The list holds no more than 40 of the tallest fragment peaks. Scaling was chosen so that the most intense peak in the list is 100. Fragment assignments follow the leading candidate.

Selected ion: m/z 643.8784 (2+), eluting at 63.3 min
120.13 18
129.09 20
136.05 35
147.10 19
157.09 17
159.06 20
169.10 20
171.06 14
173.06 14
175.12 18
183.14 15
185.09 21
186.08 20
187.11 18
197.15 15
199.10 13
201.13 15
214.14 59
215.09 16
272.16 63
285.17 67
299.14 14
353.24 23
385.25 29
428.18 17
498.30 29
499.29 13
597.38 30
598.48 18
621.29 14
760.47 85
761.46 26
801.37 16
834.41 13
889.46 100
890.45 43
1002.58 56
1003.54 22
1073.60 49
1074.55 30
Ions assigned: imm(Y) 136.05, y1-H2O 157.09, y1 175.12, b2-NH3 197.15, b2 214.14, y2 272.16, b3 285.17, y5++ 299.14, y3 385.25, y4 498.30, y5 597.38, y6 760.47, y6 isotope 761.46, y7 889.46, y7 isotope 890.45, y8 1002.58, y8 isotope 1003.54, y9 1073.60, y9 isotope 1074.55
Assignment: VNALEYVLIPR, confident
Mods: none
Elemental formula: C60H99N15O16
Precursor error: +2.2 ppm
Intensity explained: 69%
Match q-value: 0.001
Precursor neutral mass: 1285.742 Da
Order taken from the database: V1-N2

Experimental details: Digestion was done with trypsin. MS instrument: Orbitrap Fusion | fragmentation: HCD. MS2 resolution: low (0.5 m/z tolerance).